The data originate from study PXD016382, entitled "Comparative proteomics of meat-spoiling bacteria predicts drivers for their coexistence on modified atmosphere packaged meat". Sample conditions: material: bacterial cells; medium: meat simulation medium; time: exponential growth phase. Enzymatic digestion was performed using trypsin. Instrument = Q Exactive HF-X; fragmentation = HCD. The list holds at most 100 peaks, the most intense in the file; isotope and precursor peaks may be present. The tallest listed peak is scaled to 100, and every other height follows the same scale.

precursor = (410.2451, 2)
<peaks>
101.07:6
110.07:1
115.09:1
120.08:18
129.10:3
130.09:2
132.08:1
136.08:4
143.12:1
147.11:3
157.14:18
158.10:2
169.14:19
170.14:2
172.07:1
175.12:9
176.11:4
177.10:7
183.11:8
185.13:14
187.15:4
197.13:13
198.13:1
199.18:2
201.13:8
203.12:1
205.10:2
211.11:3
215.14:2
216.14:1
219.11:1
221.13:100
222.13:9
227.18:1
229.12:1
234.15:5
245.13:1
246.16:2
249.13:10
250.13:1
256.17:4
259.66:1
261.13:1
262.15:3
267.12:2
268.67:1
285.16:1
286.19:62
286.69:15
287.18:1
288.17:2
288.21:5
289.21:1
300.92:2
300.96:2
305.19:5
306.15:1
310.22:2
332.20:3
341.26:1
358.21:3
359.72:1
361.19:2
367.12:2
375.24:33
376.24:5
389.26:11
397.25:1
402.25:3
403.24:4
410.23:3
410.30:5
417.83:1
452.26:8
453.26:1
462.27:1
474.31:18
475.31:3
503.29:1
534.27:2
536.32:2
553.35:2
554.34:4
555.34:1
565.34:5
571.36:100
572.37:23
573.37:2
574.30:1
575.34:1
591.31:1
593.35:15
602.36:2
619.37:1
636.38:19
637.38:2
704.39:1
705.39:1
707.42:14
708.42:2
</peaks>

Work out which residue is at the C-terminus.
That is arginine (R).

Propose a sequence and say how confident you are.
1) TFPVLSR (confidence 99%)

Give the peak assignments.
120.08 (immonium F), 158.10 (y1-NH3), 169.14 (internal-PV-CO), 170.14 (internal-PV-CO+i), 175.12 (y1), 183.11 (internal-LS-H2O), 197.13 (internal-PV), 198.13 (internal-PV+i), 201.13 (internal-LS), 221.13 (a2), 222.13 (a2+i), 245.13 (y2-NH3), 249.13 (b2), 250.13 (b2+i), 262.15 (y2), 286.19 (y5^2), 286.69 (y5^2+i), 310.22 (internal-PVL), 358.21 (y3-NH3), 359.72 (y6^2), 375.24 (y3), 376.24 (y3+i), 397.25 (internal-PVLS), 474.31 (y4), 475.31 (y4+i), 553.35 (y5-H2O), 554.34 (y5-NH3), 555.34 (y5-NH3+i), 571.36 (y5), 572.37 (y5+i), 573.37 (y5+2i)
Likely interfering peptide: LAAIFASK [z=2] - 147.11 (y1), 185.13 (b2), 234.15 (y2), 256.17 (b3), 305.19 (y3), 452.26 (y4), 565.34 (y5), 636.38 (y6), 707.42 (y7)